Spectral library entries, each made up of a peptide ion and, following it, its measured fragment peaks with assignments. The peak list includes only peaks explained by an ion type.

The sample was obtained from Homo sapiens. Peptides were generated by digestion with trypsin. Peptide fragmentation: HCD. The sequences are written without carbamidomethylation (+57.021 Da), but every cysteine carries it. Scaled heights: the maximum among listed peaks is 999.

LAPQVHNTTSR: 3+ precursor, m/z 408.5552
86.097/999 imm L/I
87.056/53 imm N
101.071/90 imm Q
110.071/367 imm H
112.087/47 imm R-NH3
157.133/564 a2
158.092/54 y1-NH3
175.119/112 y1
185.128/248 b2
198.124/86 int PQ-CO
226.118/411 int PQ
237.133/34 int VH
262.151/57 y2
325.187/102 int PQV
347.180/353 y9+++
358.176/111 y6++
363.197/92 y3
402.550/51 precursor-H2O+++
462.242/52 int PQVH
462.733/112 y8-H2O++
463.229/189 y8-NH3++
464.246/144 y4
471.742/39 y8++
511.262/36 y9-H2O++
511.758/40 y9-NH3++
520.267/508 y9++
555.784/67 y10++
561.266/35 y5-NH3
578.288/230 y5
715.346/294 y6
814.414/248 y7
942.474/45 y8
ID confidence: near certain, 99%

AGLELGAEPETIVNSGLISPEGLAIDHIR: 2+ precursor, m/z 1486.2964
110.071/101 imm H
171.112/94 int GL
175.119/689 y1
227.102/136 int EP
242.149/257 b3
243.133/122 int LE
258.110/114 int GAE
288.203/277 y2
300.154/134 int GLE
310.139/95 int PET-H2O
328.150/136 int PET
343.196/124 a4
353.181/199 b4-H2O
371.192/468 b4
397.206/95 int PEGL
413.239/113 int GLEL
425.262/999 y3
441.233/103 int PETI
456.282/148 a5
484.276/223 b5
540.292/409 y4
584.340/143 a7
594.325/100 b7-H2O
612.335/283 b7
653.373/167 y5
713.384/192 a8
723.366/229 b8-H2O
724.408/335 y6
741.376/806 b8
894.516/309 y8
1068.520/98 b11
1116.103/375 y21++
1120.610/716 y10
1163.587/113 b12-H2O
1181.615/187 b12
1207.641/854 y11
1280.683/119 b13
1320.725/252 y12
1477.763/377 precursor-NH3++
1490.828/198 y14
1577.871/197 y15
1691.910/313 y16
1790.973/265 y17
2231.146/329 b23-NH3
ID confidence: near certain, 99%

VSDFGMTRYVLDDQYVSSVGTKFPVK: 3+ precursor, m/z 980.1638
120.081/68 imm F
129.103/182 y1-H2O
130.087/126 y1-NH3
136.076/538 imm Y
147.113/238 y1
159.113/81 a2
187.108/86 b2
244.093/131 int DQ
284.125/77 b3-H2O
302.134/134 b3
343.235/416 y3
359.120/123 int DDQ
472.203/113 int LDDQ
490.305/252 y4
506.229/70 b5
525.304/211 y10++
574.841/108 y11++
618.401/79 y5
719.447/117 y6
750.347/85 b13++
750.849/88 b13++ isotope
776.467/584 y7
777.910/80 y14++
814.370/200 b14++
814.878/252 b14++ isotope
875.538/182 y8
879.790/66 y23+++
894.423/104 b8
895.910/247 b15++
962.571/350 y9
974.156/69 precursor-H2O+++
974.496/134 precursor-NH3+++
1031.589/68 y10-H2O
1049.602/999 y10
1057.475/178 b9
1148.672/413 y11
1156.553/388 b10
1245.631/87 y22++
1269.637/246 b11
1289.623/87 b23-H2O++
1298.634/138 b23++
1311.734/192 y12
1384.656/162 b12
1499.685/199 b13
1627.763/186 b14
1790.812/106 b15
ID confidence: near certain, 99%